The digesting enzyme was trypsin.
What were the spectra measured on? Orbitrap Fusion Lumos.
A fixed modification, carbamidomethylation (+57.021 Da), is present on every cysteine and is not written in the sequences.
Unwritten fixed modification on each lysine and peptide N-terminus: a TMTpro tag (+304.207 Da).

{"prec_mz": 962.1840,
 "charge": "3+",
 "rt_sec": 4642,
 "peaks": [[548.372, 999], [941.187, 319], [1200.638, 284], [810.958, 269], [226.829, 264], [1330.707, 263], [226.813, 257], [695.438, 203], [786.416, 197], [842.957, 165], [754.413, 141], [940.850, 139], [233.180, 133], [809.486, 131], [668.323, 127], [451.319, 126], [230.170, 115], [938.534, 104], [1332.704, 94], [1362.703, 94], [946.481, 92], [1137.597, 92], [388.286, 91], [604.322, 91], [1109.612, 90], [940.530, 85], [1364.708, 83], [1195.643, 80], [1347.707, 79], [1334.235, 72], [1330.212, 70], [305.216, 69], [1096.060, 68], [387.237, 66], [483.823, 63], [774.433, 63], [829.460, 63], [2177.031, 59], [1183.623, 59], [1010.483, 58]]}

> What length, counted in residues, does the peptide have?
17 residues in total.

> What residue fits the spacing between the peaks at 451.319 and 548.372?
Between the peaks lies a gap of 97.053, matching proline (P), for which the residue mass is 97.053.

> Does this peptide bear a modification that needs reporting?
Modified: yes (oxidation on M2).

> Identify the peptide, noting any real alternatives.
1. TM[+15.9949]DIGGDKELPYMNFPK (confidence 99%)

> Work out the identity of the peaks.
451.319 = y1, 548.372 = y2, 695.438 = y3, 809.486 = y4, 940.530 = y5, 1200.638 = y7, 668.323 = b3, 1010.483 = b7, 786.416 = b9^2, 842.957 = b10^2, 1183.623 = y7-NH3, 604.322 = b3-CH4SO, 774.433 = b5-CH4SO, 946.481 = b7-CH4SO, 940.850 = p-CH4SO^3, 305.216 = tag ion, 941.187 = p-CH4SO^3+i

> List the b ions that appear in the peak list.
b3, b7, b9 and b10.

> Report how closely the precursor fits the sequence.
Against the calculated m/z of 962.1850, the error is -1.1 ppm.

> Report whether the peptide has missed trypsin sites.
Yes; the enzyme missed 1, after K8.

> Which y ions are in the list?
y1, y2, y3, y4, y5 and y7.